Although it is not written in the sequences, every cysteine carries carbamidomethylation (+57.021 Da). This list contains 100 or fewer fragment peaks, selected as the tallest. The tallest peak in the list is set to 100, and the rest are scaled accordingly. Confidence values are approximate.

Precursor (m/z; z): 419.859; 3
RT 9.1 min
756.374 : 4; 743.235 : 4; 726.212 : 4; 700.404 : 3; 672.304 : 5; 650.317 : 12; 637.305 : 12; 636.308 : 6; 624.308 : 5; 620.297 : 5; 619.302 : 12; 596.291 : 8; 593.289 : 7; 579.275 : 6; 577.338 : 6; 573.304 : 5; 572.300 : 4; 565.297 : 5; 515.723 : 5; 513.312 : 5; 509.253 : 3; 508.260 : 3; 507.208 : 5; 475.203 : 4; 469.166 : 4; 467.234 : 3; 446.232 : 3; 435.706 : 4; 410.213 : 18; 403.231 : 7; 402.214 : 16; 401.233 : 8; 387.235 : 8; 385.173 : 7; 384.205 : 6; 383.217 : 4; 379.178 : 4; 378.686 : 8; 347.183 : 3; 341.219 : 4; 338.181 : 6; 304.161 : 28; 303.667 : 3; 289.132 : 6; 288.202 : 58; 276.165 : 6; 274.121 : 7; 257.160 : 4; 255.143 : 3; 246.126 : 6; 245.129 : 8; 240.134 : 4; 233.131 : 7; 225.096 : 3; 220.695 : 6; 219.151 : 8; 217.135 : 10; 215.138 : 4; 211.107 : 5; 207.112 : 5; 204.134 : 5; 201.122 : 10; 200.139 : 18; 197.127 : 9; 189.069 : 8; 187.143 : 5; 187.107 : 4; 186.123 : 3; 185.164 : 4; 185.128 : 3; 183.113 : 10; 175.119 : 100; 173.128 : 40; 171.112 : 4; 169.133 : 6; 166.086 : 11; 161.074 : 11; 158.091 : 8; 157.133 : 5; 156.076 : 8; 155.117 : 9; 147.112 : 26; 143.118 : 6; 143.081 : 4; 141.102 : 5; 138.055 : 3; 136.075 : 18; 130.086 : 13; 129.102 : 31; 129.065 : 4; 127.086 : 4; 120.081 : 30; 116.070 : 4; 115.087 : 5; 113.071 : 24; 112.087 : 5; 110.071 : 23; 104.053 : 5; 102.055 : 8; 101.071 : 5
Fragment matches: immonium E = 102.055, immonium H = 110.071, immonium R-NH3 = 112.087, y1-NH3+ = 158.091, y1+ = 175.119, a2+ = 200.139, b2-NH3+ = 211.107, y2+ = 288.202, y6++ = 378.686, y3+ = 403.231, y7++ = 435.706, HSED internal = 469.166, y8-NH3++ = 507.208, y8++ = 515.723, y5+ = 619.302, y6+ = 756.374
ID: NLCNHSEDIR
Assignment confidence: firm
Modified residues: only the fixed ones
Calculated monoisotopic mass: 1256.5568 Da
Bond coverage: 7 of 9
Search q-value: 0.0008
Precursor neutral mass: 1256.555 Da

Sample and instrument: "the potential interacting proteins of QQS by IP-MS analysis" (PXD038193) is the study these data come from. Organism(s): Arabidopsis thaliana. Experimental condition: material: anthers; time: flower stage 12-15; genotype: QQS overexpression (35S:QQS-GFP); extract: anti-GFP immunoprecipitation. Proteolytic enzyme: trypsin. Instrument used: LTQ. Fragmentation used: HCD.